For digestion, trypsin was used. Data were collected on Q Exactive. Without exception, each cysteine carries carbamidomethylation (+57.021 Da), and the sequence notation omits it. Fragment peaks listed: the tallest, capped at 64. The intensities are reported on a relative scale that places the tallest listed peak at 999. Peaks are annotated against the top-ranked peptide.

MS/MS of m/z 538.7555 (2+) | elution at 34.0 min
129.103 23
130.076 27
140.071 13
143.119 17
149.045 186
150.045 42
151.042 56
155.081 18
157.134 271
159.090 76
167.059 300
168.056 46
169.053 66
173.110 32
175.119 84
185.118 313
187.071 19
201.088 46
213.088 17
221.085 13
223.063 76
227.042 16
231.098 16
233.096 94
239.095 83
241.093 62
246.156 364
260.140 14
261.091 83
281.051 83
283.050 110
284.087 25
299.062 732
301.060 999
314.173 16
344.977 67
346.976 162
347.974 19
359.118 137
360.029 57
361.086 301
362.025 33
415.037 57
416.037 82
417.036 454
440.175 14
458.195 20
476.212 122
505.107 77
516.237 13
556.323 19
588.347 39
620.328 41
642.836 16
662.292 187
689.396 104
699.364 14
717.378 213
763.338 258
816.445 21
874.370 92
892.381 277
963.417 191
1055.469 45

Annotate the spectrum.
y1 +R = 175.119, y2 +A = 246.156, y4 +DD = 476.212, y5 +W = 662.292, y6 +T = 763.338, y7 +E = 892.381, y8 +A = 963.417, b3 +LAE = 314.173, y4-H2O = 458.195, y7-H2O = 874.370, a2 = 157.134, imm. W = 159.090

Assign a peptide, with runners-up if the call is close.
LAETWDDAR (prob. 0.99)

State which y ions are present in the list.
y1, y2, y4, y5, y6, y7 and y8.